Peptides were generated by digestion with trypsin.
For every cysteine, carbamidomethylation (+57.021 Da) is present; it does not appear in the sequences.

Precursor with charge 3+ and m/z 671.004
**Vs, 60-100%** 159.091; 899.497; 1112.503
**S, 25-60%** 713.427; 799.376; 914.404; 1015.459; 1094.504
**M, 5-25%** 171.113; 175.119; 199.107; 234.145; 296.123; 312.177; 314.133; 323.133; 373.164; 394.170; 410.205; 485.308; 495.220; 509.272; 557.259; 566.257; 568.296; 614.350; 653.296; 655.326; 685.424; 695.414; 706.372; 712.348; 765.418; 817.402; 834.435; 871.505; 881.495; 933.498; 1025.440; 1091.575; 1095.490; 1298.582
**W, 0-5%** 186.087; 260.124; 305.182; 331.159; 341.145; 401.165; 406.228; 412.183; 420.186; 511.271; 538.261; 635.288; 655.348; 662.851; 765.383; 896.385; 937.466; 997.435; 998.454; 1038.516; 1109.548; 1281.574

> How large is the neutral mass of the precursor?
2009.990 Da, which is the difference m/z − 1.00728 multiplied by 3.

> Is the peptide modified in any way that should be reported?
No, none to report.

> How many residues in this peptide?
19 residues.

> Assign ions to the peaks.
175.119 y1, 312.177 y2, 511.271 y4, 568.296 y5, 655.326 y6, 712.348 y7, 799.376 y8, 914.404 y9, 1015.459 y10, 1112.503 y11, 1298.582 y12, 485.308 b5, 614.350 b6, 713.427 b7, 899.497 b8, 896.385 y9-H2O, 997.435 y10-H2O, 1094.504 y11-H2O, 1095.490 y11-NH3, 1281.574 y12-NH3, 695.414 b7-H2O, 881.495 b8-H2O, 685.424 a7, 871.505 a8, 171.113 internal PT-CO, 186.087 internal GQ, 199.107 internal PT, 296.123 internal PTD-H2O, 314.133 internal PTD, 401.165 internal PTDS, 159.091 W immonium

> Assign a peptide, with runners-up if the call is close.
KGTVVEVWPTDSGSGQAHR - 0.99

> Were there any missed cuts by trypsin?
missed=1; after K1.

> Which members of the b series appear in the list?
b5, b6, b7 and b8.

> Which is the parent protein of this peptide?
GST N-terminal domain-containing protein (SMACR_04035, A0A8S8ZZK8), residues 303 to 321.

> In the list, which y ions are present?
y1, y2, y4, y5, y6, y7, y8, y9, y10, y11 and y12.